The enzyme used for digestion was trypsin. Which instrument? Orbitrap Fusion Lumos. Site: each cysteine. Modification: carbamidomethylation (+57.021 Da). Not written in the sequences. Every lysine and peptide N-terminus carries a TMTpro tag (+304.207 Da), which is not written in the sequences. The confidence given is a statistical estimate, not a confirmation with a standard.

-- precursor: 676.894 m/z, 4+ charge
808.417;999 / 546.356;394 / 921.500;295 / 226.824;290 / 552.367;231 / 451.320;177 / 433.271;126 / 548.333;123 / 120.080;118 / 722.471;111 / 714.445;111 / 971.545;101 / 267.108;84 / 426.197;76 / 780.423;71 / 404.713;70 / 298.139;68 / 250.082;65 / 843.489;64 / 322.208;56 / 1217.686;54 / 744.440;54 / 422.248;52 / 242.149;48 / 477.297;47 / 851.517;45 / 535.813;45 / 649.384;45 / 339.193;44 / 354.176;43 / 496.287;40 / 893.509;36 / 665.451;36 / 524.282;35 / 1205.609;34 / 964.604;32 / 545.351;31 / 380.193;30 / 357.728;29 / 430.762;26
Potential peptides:
* QIPAEQVFPGAQGLLEGLTK (prob. 99%)
Explained intensity: 42%; Bonds covered: 12 of 19; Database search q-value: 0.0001; Order not fixed by the main ion series: P3-A4, V7-F8, P9-L14
Peak annotations:
546.36	b2+
552.37	y2+
451.32	y1+
433.27	b1+
120.08	F immonium
722.47	y4+
714.45	b4+
971.55	b6+
426.20	internal PAEQ
298.14	internal PAE
843.49	b5+
1217.69	b8+
744.44	y12++
851.52	y5+
354.18	internal PGAQ
665.45	y3+
524.28	internal PGAQGL
964.60	y6+